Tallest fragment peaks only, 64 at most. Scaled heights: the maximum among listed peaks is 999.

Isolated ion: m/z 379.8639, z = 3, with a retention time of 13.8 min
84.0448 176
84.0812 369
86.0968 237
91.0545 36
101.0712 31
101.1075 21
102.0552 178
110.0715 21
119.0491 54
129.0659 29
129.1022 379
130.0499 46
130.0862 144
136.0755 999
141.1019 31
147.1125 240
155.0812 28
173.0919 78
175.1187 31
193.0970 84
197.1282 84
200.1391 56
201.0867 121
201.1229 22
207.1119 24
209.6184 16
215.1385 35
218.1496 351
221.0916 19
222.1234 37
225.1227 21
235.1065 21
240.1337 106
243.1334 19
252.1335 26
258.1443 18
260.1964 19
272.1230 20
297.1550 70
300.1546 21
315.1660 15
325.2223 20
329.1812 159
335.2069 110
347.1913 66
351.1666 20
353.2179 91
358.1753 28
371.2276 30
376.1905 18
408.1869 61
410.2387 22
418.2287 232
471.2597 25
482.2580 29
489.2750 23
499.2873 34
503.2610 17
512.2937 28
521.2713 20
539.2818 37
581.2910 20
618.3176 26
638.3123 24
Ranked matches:
* EKLEGYAEAK | 99%
Mods: none
Theoretical neutral mass: 1136.5714 Da
Mass error: -1.3 ppm
Explained intensity: 82%
Cleavages seen: 8 of 9
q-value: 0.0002
Observed mass: 1136.570 Da
Explained peaks:
84.0448 176 E-H2O immonium
84.0812 369 K-NH3 immonium
86.0968 237 L/I immonium
91.0545 36 none
101.0712 31 none
101.1075 21 K immonium
102.0552 178 a1
110.0715 21 none
119.0491 54 none
129.0659 29 none
129.1022 379 y1-H2O
130.0499 46 none
130.0862 144 y1-NH3
136.0755 999 Y immonium
141.1019 31 none
147.1125 240 y1
155.0812 28 none
173.0919 78 internal AE-CO
175.1187 31 none
193.0970 84 internal GY-CO
197.1282 84 none
200.1391 56 y2-H2O
201.0867 121 internal AE
201.1229 22 y2-NH3
207.1119 24 internal YA-CO
209.6184 16 y4²⁺
215.1385 35 internal LE-CO
218.1496 351 y2
221.0916 19 internal GY
222.1234 37 none
225.1227 21 internal LE-H2O
235.1065 21 internal YA
240.1337 106 b2-H2O
243.1334 19 internal LE
252.1335 26 none
258.1443 18 b2
260.1964 19 none
272.1230 20 internal AEA
297.1550 70 none
300.1546 21 internal LEG
315.1660 15 none
325.2223 20 none
329.1812 159 y3-H2O
335.2069 110 none
347.1913 66 y3
351.1666 20 none
353.2179 91 b3-H2O
358.1753 28 none
371.2276 30 b3
376.1905 18 none
408.1869 61 none
410.2387 22 none
418.2287 232 y4
471.2597 25 none
482.2580 29 b4-H2O
489.2750 23 none
499.2873 34 none
503.2610 17 none
512.2937 28 none
521.2713 20 none
539.2818 37 b5-H2O
581.2910 20 y5
618.3176 26 none
638.3123 24 y6

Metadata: Proteolysis was carried out with trypsin. Ion dissociation was performed by HCD.